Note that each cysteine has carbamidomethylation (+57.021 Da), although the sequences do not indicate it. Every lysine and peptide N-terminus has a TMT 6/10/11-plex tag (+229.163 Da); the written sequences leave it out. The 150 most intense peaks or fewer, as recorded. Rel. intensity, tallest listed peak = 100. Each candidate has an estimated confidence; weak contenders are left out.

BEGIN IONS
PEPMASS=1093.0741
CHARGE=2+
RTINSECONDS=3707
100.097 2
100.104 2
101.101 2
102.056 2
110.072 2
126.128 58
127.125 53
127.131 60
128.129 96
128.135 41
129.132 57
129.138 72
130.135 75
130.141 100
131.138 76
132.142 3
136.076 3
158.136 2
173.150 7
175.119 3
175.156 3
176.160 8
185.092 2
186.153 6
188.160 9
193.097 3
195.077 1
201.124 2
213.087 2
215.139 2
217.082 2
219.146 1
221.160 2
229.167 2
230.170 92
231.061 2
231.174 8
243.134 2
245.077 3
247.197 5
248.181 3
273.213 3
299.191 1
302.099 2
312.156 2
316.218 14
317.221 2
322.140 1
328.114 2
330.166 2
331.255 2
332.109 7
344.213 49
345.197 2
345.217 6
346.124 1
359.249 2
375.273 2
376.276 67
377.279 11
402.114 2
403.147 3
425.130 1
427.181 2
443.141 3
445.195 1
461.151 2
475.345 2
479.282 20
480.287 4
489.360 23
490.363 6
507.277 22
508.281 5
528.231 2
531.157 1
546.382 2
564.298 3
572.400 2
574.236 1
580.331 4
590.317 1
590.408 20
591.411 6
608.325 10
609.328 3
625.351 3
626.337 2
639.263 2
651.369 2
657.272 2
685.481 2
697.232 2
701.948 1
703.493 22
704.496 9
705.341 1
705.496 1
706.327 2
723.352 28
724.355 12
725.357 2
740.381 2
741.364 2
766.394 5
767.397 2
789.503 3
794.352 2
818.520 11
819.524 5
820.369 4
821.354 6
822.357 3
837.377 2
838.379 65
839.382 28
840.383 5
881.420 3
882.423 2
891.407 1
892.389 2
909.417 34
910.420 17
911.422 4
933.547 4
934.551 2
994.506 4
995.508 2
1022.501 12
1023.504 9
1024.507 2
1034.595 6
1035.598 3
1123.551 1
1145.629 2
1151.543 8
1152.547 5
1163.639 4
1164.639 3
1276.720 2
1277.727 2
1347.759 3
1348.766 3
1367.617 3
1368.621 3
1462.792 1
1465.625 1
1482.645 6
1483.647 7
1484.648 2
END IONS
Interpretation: NYTDDAIETDDLTIK
Match confidence: 99%
Mods: only the fixed ones
From protein: Proteasome subunit alpha type-7 (Psma7, Q9Z2U0)
Position in protein: 175-189
Taxon: Mus musculus
Measured neutral mass: 2184.134 Da
Order not shown by the fragments: none
Ion assignments:
376.276: y1
489.360: y2
590.408: y3
703.493: y4
818.520: y5
933.547: y6
1034.595: y7
1163.639: y8
1276.720: y9
1347.759: y10
1462.792: y11
344.213: b1
507.277: b2
608.325: b3
723.352: b4
838.379: b5
909.417: b6
1022.501: b7
1151.543: b8
1367.617: b10
1482.645: b11
359.249: y1-NH3
572.400: y3-H2O
685.481: y4-H2O
1145.629: y8-H2O
590.317: b3-H2O
705.341: b4-H2O
706.327: b4-NH3
820.369: b5-H2O
821.354: b5-NH3
891.407: b6-H2O
892.389: b6-NH3
1465.625: b11-NH3
316.218: a1
479.282: a2
580.331: a3
881.420: a6
994.506: a7
1123.551: a8
215.139: int LT
217.082: int TD
231.061: int DD
243.134: int IE
302.099: int DDA
312.156: int DLT-H2O
328.114: int ETD-H2O
330.166: int DLT
332.109: int TDD
346.124: int ETD
403.147: int TDDA
445.195: int TDDL
461.151: int ETDD
102.056: E immonium
136.076: Y immonium
230.170: whole tag
126.128: tag reporter
127.125: tag reporter
127.131: tag reporter
128.129: tag reporter
128.135: tag reporter
129.132: tag reporter
129.138: tag reporter
130.135: tag reporter
130.141: tag reporter
131.138: tag reporter
132.142: tag reporter M+1
231.174: whole tag M+1
317.221: a1 M+1
345.217: b1 M+1
377.279: y1 M+1
480.287: a2 M+1
490.363: y2 M+1
508.281: b2 M+1
591.411: y3 M+1
609.328: b3 M+1
704.496: y4 M+1
705.496: y4 M+2
724.355: b4 M+1
725.357: b4 M+2
819.524: y5 M+1
822.357: b5-NH3 M+1
839.382: b5 M+1
840.383: b5 M+2
882.423: a6 M+1
910.420: b6 M+1
911.422: b6 M+2
934.551: y6 M+1
995.508: a7 M+1
1023.504: b7 M+1
1024.507: b7 M+2
1035.598: y7 M+1
1152.547: b8 M+1
1164.639: y8 M+1
1277.727: y9 M+1
1348.766: y10 M+1
1368.621: b10 M+1
1483.647: b11 M+1
1484.648: b11 M+2

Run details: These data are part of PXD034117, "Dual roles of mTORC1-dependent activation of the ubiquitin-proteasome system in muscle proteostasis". The material is from Mus musculus. Sample conditions: material: skeletal muscle. The proteins underwent trypsin digestion. Instrument = Q Exactive HF.